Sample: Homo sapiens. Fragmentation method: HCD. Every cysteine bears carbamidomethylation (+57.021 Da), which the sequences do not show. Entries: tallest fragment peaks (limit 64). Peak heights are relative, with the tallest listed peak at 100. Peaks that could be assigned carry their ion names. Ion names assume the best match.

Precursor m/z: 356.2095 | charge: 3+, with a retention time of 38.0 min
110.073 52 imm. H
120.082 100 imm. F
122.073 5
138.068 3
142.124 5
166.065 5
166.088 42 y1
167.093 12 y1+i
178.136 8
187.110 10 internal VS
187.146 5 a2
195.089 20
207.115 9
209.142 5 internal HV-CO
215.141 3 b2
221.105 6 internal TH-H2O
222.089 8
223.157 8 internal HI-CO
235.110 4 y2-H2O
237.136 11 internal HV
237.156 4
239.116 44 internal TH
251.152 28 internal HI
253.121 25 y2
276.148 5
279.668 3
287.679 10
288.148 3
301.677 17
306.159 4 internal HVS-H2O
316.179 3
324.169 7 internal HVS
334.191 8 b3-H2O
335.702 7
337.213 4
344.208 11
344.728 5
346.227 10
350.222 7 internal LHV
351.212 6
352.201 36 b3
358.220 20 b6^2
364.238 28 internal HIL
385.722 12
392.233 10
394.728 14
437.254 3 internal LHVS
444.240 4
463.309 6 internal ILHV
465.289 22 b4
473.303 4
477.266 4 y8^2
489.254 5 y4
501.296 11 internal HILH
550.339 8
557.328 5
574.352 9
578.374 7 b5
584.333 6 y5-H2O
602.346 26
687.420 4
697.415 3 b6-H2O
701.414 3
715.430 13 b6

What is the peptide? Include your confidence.
ITHILHVSF
ID confidence: high, 99%

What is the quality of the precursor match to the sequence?
Error in ppm: +8.9 (calculated m/z 356.2063).

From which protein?
Nectin-4 (NECTIN4, Q96NY8), residues 236 to 244.

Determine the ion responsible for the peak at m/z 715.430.
At m/z 715.430 the ion is b6, which denotes the first 6 residues (ITHILH), charge 1+.

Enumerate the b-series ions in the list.
b2, b3, b4, b5 and b6.